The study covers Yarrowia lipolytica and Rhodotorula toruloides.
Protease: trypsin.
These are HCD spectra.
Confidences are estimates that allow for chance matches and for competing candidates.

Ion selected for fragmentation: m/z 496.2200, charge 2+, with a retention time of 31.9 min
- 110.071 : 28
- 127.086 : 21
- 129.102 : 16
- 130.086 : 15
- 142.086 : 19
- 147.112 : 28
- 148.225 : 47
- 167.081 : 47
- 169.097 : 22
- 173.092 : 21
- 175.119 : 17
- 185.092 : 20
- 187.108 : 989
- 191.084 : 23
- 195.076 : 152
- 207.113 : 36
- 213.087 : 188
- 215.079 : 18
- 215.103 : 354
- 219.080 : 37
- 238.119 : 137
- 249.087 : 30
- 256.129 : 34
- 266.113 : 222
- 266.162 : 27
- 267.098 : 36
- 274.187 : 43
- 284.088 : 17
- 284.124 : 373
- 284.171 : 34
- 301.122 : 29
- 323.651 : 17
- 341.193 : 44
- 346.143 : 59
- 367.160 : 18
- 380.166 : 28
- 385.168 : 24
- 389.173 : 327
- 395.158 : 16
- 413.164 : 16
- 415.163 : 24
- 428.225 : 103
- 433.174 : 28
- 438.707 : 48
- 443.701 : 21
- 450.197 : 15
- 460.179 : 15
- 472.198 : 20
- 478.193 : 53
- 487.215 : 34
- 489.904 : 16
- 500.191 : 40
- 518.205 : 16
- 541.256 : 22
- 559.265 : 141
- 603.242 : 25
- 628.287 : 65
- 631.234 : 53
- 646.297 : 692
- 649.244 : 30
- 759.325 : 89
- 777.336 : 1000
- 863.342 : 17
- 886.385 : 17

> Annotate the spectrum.
110.071 imm. H
129.102 y1-H2O
130.086 y1-NH3
147.112 y1
187.108 a2
191.084 MS-CO internal
215.103 b2
219.080 MS internal
266.162 y2-H2O
284.171 y2
323.651 y6 2+
341.193 y3
346.143 b3
380.166 y7-H2O 2+
389.173 y7 2+
415.163 b4-H2O
428.225 y4
433.174 b4
438.707 y8 2+
487.215 parent-H2O 2+
541.256 y5-H2O
559.265 y5
628.287 y6-H2O
646.297 y6
759.325 y7-H2O
777.336 y7

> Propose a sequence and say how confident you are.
{"DVMSMSGHK": "secure"}

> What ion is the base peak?
The ion observed at m/z 777.336 is y7. It represents the last 7 residues (MSMSGHK), charge 1+.

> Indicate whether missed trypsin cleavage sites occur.
No missed sites.

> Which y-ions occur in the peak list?
y1, y2, y3, y4, y5, y6, y7 and y8.

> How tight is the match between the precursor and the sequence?
Since the calculated m/z is 496.2204, the error works out to -0.8 ppm.